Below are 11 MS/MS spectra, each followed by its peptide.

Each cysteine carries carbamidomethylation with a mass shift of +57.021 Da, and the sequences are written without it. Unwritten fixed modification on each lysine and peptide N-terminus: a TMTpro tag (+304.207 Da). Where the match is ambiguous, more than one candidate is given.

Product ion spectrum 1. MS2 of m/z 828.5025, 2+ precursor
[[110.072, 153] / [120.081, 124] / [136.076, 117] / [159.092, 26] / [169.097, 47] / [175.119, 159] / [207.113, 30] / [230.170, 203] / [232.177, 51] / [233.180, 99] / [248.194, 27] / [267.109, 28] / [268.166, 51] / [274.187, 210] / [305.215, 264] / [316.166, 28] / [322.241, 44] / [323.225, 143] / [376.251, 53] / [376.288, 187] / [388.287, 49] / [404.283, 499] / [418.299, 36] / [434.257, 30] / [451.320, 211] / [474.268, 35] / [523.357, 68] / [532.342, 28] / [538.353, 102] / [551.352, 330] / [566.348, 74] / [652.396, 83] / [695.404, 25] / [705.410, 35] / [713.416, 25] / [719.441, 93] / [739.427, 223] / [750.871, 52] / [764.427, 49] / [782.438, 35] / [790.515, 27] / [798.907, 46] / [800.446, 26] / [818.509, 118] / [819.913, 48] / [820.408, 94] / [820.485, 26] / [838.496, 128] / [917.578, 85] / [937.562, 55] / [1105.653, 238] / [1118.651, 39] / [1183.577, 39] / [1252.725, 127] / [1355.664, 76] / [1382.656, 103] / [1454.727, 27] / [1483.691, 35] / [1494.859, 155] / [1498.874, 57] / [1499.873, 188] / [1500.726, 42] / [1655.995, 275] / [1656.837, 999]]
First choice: VFPAVVSNSK
How sure: confident
Formula: C64[13C]14H128N14[15N]4O20 | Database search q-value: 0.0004
Fragment annotation: y(1) (451.32) | y(2) (538.35) | y(3) (652.40) | y(4) (739.43) | y(5) (838.50) | y(6) (937.56) | y(8) (1105.65) | y(9) (1252.73) | b(1) (404.28) | b(2) (551.35) | b(4) (719.44) | b(5) (818.51) | b(6) (917.58) | b(8) (1118.65) | y(5)-H2O (820.49) | a(1) (376.29) | a(2) (523.36) | a(5) (790.52) | precursor (1656.00) | int(PAV) (268.17) | int(FPA) (316.17) | Imm-F (120.08) | intact tag (305.22)

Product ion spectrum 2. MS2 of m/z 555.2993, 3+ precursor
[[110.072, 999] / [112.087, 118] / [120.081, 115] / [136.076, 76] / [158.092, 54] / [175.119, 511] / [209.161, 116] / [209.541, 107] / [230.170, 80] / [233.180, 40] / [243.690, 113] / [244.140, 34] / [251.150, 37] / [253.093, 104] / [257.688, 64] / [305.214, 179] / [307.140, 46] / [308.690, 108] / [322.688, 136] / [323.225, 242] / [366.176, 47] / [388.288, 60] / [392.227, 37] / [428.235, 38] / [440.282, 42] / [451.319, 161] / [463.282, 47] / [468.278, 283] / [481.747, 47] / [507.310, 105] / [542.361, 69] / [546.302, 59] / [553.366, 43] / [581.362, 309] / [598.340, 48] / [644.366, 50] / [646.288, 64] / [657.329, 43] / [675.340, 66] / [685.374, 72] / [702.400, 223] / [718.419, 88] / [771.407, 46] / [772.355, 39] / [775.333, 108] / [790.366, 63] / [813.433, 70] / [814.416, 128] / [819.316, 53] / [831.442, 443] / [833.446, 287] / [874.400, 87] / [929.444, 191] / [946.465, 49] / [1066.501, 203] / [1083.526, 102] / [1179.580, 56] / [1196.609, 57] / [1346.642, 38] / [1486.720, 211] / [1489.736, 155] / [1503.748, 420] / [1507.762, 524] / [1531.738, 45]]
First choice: YLHDESGLNRR
How sure: confident
Formula: C65[13C]7H115N21[15N]2O22 | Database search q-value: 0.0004
Fragment annotation: y(1) (175.12) | y(6) (702.40) | y(7) (831.44) | y(8) (946.47) | y(9) (1083.53) | y(10) (1196.61) | b(1) (468.28) | b(2) (581.36) | b(3) (718.42) | b(4) (833.45) | b(5)^2+ (481.75) | y(1)-NH3 (158.09) | y(3)-NH3 (428.24) | y(5)-NH3 (598.34) | y(6)-NH3 (685.37) | y(7)-H2O (813.43) | y(7)-NH3 (814.42) | y(8)-NH3 (929.44) | y(9)-NH3 (1066.50) | y(10)-NH3 (1179.58) | a(1) (440.28) | a(2) (553.37) | int(LH) (251.15) | int(HD) (253.09) | int(LHD) (366.18) | Imm-H (110.07) | Imm-R-NH3 (112.09) | Imm-Y (136.08) | intact tag (305.21)

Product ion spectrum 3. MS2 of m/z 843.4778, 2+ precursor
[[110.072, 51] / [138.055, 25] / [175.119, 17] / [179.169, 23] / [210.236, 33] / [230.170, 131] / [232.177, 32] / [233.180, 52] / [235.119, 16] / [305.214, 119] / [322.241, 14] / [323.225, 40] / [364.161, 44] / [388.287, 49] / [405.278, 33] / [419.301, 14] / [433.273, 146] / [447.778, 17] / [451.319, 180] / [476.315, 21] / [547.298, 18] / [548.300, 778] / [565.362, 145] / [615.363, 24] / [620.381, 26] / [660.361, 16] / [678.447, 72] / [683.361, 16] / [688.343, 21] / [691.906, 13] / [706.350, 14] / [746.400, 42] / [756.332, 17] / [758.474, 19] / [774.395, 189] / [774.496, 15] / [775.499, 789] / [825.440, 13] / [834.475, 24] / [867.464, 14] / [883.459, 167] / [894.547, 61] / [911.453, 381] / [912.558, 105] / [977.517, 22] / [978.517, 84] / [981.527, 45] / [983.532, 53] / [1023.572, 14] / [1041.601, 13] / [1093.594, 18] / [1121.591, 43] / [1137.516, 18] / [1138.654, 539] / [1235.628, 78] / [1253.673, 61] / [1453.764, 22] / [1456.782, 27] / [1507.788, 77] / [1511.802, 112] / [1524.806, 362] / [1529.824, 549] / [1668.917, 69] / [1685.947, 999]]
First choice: QDPEHPLNK
How sure: confident
Formula: C62[13C]14H122N16[15N]4O22 | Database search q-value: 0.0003
Fragment annotation: y(1) (451.32) | y(2) (565.36) | y(3) (678.45) | y(4) (775.50) | y(5) (912.56) | y(6) (1041.60) | y(7) (1138.65) | y(8) (1253.67) | b(1) (433.27) | b(2) (548.30) | b(4) (774.40) | b(5) (911.45) | b(7) (1121.59) | b(8) (1235.63) | y(4)-NH3 (758.47) | a(1) (405.28) | a(4) (746.40) | a(5) (883.46) | a(7) (1093.59) | precursor-H2O^2+ (834.48) | precursor (1685.95) | int(HP) (235.12) | int(PEH) (364.16) | int(PEHPLN) (688.34) | Imm-H (110.07) | intact tag (305.21)

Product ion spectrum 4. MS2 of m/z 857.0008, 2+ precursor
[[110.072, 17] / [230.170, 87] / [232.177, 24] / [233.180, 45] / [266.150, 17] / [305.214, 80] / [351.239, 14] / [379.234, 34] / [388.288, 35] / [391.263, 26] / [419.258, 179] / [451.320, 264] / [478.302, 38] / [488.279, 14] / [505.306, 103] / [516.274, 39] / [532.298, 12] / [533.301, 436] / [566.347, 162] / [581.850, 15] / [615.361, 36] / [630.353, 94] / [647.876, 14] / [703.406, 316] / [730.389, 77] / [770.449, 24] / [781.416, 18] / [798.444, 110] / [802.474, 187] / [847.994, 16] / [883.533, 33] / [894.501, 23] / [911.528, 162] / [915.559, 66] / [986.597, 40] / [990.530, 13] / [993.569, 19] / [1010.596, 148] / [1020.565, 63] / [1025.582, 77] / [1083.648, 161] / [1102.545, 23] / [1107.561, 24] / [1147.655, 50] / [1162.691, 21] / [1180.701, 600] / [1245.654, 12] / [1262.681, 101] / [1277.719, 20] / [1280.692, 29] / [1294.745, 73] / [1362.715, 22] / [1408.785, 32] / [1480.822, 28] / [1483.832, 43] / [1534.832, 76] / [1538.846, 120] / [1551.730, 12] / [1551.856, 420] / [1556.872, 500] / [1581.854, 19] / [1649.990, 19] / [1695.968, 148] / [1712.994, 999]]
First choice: NNPPAIVHDK
How sure: confident
Formula: C64[13C]14H127N17[15N]4O21 | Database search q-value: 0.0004
Fragment annotation: y(1) (451.32) | y(2) (566.35) | y(3) (703.41) | y(4) (802.47) | y(5) (915.56) | y(6) (986.60) | y(7) (1083.65) | y(8) (1180.70) | y(9) (1294.75) | y(9)^2+ (647.88) | b(1) (419.26) | b(2) (533.30) | b(3) (630.35) | b(5) (798.44) | b(6) (911.53) | b(7) (1010.60) | b(8) (1147.66) | b(9) (1262.68) | y(8)-H2O (1162.69) | y(8)-H2O^2+ (581.85) | y(9)-NH3 (1277.72) | b(2)-NH3 (516.27) | b(5)-NH3 (781.42) | b(6)-NH3 (894.50) | b(7)-NH3 (993.57) | b(9)-NH3 (1245.65) | a(1) (391.26) | a(2) (505.31) | a(5) (770.45) | a(6) (883.53) | precursor-H2O^2+ (847.99) | precursor (1712.99) | int(PPA) (266.15) | int(PPAI) (379.23) | int(PPAIV) (478.30) | int(PPAIVH) (615.36) | Imm-H (110.07) | intact tag (305.21)

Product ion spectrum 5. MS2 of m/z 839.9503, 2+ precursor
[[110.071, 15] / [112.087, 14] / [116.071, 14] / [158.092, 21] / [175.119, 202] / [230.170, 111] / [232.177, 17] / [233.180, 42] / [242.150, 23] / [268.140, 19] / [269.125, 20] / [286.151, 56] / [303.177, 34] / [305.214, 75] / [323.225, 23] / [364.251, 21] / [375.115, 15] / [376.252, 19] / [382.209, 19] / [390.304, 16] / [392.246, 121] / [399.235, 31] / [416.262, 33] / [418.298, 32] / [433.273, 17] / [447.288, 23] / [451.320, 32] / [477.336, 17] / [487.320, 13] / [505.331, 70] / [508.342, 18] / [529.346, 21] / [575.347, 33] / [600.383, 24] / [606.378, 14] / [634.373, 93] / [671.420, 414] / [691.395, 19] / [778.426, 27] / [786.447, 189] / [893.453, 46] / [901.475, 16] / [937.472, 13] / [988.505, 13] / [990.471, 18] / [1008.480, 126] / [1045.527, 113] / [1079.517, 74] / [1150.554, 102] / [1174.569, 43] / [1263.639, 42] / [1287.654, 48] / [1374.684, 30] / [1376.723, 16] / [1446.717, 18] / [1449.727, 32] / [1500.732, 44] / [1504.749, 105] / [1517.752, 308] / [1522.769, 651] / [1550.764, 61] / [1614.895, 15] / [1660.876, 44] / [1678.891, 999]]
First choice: SLEGSDDAALLQR
How sure: confident
Formula: C64[13C]7H120N18[15N]2O26 | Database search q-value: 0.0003
Fragment annotation: y(1) (175.12) | y(2) (303.18) | y(3) (416.26) | y(4) (529.35) | y(5) (600.38) | y(6) (671.42) | y(7) (786.45) | y(8) (901.48) | y(9) (988.51) | y(10) (1045.53) | y(11) (1174.57) | y(12) (1287.65) | b(1) (392.25) | b(2) (505.33) | b(3) (634.37) | b(4) (691.40) | b(5) (778.43) | b(6) (893.45) | b(7) (1008.48) | b(8) (1079.52) | b(9) (1150.55) | b(10) (1263.64) | b(11) (1376.72) | y(1)-NH3 (158.09) | y(2)-NH3 (286.15) | y(3)-NH3 (399.24) | b(2)-H2O (487.32) | b(7)-H2O (990.47) | a(1) (364.25) | a(2) (477.34) | a(3) (606.38) | precursor (1678.89) | int(LQ) (242.15) | int(GSDD) (375.12) | Imm-R-NH3 (112.09) | intact tag (305.21)

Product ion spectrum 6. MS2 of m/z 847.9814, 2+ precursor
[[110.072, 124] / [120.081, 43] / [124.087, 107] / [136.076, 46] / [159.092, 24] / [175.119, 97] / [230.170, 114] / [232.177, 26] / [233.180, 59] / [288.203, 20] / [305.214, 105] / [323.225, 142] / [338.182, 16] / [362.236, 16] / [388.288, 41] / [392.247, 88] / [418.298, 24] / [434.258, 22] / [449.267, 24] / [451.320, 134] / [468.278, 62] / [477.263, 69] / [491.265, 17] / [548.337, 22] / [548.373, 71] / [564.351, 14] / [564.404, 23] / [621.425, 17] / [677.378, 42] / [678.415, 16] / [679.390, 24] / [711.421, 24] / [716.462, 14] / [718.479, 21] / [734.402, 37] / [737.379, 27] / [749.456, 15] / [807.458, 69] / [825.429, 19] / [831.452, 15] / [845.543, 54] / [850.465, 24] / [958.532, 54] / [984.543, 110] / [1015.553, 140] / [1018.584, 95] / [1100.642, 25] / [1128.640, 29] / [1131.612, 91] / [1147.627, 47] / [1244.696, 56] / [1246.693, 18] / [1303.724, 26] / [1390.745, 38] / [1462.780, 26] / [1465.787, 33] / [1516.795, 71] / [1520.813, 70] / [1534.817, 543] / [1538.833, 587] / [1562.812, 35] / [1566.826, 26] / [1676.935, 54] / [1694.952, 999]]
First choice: SGVEGIHFLLYR
How sure: confident
Formula: C73[13C]7H124N18[15N]2O20 | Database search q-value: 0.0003
Fragment annotation: y(1) (175.12) | y(2) (338.18) | y(4) (564.35) | y(5) (711.42) | y(8) (1018.58) | y(9) (1147.63) | y(10) (1246.69) | y(11) (1303.72) | b(1) (392.25) | b(2) (449.27) | b(3) (548.34) | b(4) (677.38) | b(5) (734.40) | b(7) (984.54) | b(8) (1131.61) | b(9) (1244.70) | b(10)^2+ (679.39) | y(6)-NH3 (831.45) | precursor (1694.95) | Imm-H (110.07) | Imm-F (120.08) | Imm-Y (136.08) | intact tag (305.21)

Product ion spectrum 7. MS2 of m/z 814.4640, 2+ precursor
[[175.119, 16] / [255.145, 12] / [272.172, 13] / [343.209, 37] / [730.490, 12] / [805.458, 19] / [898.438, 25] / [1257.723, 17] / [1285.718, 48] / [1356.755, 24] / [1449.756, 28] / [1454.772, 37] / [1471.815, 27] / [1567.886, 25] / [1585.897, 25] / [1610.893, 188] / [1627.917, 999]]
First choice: LGVRPSQGGEAPR
How sure: fairly confident
Formula: C63[13C]7H119N21[15N]2O21 | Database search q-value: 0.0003
Fragment annotation: y(1) (175.12) | y(2) (272.17) | y(3) (343.21) | y(9) (898.44) | b(4) (730.49) | b(10) (1285.72) | b(11) (1356.76) | y(2)-NH3 (255.15) | a(10) (1257.72) | precursor-H2O^2+ (805.46) | precursor (1627.92)

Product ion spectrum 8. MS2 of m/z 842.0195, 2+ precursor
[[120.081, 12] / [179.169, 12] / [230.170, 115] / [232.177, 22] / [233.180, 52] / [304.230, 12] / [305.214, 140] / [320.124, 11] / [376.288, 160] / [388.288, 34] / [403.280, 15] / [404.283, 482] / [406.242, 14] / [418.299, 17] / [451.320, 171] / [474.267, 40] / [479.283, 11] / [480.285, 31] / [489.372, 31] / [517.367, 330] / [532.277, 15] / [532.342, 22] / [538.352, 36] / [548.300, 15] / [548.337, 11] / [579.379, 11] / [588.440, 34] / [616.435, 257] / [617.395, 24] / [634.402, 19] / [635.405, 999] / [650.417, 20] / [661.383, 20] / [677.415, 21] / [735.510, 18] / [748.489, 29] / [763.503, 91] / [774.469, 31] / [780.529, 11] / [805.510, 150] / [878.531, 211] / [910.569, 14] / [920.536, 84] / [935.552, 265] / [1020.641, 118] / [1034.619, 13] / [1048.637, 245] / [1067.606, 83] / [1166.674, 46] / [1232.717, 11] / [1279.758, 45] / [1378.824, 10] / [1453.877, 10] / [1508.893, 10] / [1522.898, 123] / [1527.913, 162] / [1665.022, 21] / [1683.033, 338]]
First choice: VIVFDGIPSK
How sure: confident
Formula: C67[13C]14H133N13[15N]4O20 | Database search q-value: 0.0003
Fragment annotation: y(1) (451.32) | y(2) (538.35) | y(3) (635.41) | y(4) (748.49) | y(5) (805.51) | y(6) (920.54) | y(7) (1067.61) | y(8) (1166.67) | y(9) (1279.76) | b(1) (404.28) | b(2) (517.37) | b(3) (616.44) | b(4) (763.50) | b(5) (878.53) | b(6) (935.55) | b(7) (1048.64) | b(9) (1232.72) | y(3)-H2O (617.40) | a(1) (376.29) | a(2) (489.37) | a(3) (588.44) | a(4) (735.51) | a(7) (1020.64) | precursor (1683.03) | int(FDG) (320.12) | Imm-F (120.08) | intact tag (305.21)

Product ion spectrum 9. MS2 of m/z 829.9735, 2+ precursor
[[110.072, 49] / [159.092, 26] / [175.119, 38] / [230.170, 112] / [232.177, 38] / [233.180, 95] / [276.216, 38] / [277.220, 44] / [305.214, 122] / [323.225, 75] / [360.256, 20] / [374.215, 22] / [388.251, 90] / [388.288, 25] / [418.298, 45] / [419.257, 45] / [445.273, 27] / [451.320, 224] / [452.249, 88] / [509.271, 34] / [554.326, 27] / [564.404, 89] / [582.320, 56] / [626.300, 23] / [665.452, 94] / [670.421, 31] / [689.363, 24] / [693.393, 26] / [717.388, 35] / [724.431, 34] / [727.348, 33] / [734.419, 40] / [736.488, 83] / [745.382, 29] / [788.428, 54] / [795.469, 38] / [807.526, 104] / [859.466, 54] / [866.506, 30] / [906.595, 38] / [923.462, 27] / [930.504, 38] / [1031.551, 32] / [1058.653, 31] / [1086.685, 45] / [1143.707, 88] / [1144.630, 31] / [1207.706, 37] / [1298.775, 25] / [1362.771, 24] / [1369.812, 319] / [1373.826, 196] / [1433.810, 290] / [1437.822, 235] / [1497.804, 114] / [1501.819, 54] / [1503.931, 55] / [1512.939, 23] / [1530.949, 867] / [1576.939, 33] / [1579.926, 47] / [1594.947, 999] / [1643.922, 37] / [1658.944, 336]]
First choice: M[+15.9949]GPM[+15.9949]VAATLK
How sure: fairly confident
Formula: C60[13C]14H129N13[15N]4O20S2 | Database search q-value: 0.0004
Fragment annotation: y(1) (451.32) | y(2) (564.40) | y(3) (665.45) | y(4) (736.49) | y(5) (807.53) | y(6) (906.60) | y(9) (1207.71) | b(1) (452.25) | b(2) (509.27) | b(6) (923.46) | y(8)-CH4SO (1086.69) | y(9)-CH4SO (1143.71) | b(2)-CH4SO (445.27) | b(4)-CH4SO (689.36) | b(5)-CH4SO (788.43) | b(6)-CH4SO (859.47) | b(7)-CH4SO (930.50) | b(8)-CH4SO (1031.55) | b(9)-CH4SO (1144.63) | precursor (1658.94) | intact tag (305.21)

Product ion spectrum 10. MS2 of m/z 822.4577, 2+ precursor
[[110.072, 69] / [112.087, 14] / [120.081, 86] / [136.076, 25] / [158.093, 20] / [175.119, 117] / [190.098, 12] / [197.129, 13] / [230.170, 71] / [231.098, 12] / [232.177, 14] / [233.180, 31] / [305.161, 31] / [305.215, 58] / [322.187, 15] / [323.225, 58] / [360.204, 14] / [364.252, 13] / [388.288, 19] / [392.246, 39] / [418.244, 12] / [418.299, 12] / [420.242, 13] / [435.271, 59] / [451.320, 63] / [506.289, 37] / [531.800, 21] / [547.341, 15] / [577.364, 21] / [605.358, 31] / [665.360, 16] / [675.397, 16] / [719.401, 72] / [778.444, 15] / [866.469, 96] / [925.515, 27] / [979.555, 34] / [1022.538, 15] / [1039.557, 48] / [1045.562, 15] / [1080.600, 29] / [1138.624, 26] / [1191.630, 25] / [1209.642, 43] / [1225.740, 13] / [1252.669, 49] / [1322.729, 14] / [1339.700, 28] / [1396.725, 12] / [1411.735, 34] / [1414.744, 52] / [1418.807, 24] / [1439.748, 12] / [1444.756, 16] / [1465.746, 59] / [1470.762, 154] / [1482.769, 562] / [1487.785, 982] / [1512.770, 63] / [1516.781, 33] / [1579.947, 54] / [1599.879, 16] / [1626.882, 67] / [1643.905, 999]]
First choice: SNVNFLTEIFR
How sure: confident
Formula: C69[13C]7H119N17[15N]2O21 | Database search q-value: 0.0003
Fragment annotation: y(1) (175.12) | y(2) (322.19) | y(3) (435.27) | y(5) (665.36) | y(6) (778.44) | y(7) (925.52) | y(8) (1039.56) | y(9) (1138.62) | y(10) (1252.67) | b(1) (392.25) | b(2) (506.29) | b(3) (605.36) | b(4) (719.40) | b(5) (866.47) | b(6) (979.56) | b(7) (1080.60) | b(8) (1209.64) | b(9) (1322.73) | y(1)-NH3 (158.09) | y(2)-NH3 (305.16) | y(3)-NH3 (418.24) | y(8)-NH3 (1022.54) | b(8)-H2O (1191.63) | a(1) (364.25) | a(3) (577.36) | precursor (1643.91) | Imm-R-NH3 (112.09) | Imm-F (120.08) | intact tag (305.22)

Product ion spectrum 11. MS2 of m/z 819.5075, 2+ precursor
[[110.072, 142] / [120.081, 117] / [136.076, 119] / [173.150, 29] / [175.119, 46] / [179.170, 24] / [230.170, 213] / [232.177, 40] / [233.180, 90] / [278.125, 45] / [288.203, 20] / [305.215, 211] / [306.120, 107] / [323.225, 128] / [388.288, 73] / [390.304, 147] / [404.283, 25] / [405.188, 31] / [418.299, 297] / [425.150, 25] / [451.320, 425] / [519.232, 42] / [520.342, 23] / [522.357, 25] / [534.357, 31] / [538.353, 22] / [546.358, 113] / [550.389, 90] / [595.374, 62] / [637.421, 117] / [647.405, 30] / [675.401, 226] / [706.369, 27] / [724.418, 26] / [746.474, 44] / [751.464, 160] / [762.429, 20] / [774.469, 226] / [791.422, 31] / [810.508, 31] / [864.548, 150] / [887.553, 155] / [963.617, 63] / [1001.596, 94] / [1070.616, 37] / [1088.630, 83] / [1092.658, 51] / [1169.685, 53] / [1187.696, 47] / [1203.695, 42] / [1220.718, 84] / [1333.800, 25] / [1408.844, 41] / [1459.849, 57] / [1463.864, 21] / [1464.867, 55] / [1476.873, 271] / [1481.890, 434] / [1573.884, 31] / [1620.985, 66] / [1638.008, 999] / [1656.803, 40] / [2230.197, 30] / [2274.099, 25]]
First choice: IQEVLNSVK
How sure: confident
Formula: C61[13C]14H130N14[15N]4O21 | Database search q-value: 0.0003
Fragment annotation: y(1) (451.32) | y(2) (550.39) | y(3) (637.42) | y(4) (751.46) | y(5) (864.55) | y(6) (963.62) | y(7) (1092.66) | y(8) (1220.72) | b(1) (418.30) | b(2) (546.36) | b(3) (675.40) | b(4) (774.47) | b(5) (887.55) | b(6) (1001.60) | b(7) (1088.63) | b(8) (1187.70) | y(8)-NH3 (1203.70) | b(7)-H2O (1070.62) | b(8)-H2O (1169.69) | a(1) (390.30) | a(3) (647.41) | a(4) (746.47) | precursor-H2O^2+ (810.51) | precursor (1638.01) | intact tag (305.22)

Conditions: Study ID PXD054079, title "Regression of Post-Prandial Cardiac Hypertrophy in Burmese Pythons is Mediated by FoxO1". The sample originates from Python bivittatus. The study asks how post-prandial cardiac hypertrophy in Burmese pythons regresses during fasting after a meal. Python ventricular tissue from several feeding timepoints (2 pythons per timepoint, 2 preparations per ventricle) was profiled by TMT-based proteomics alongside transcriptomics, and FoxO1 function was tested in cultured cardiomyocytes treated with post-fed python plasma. enzyme=trypsin. Instrument for these spectra: Q Exactive HF-X. The peak lists were processed by MaxQuant, which moves fragments of known charge to their 1+ m/z.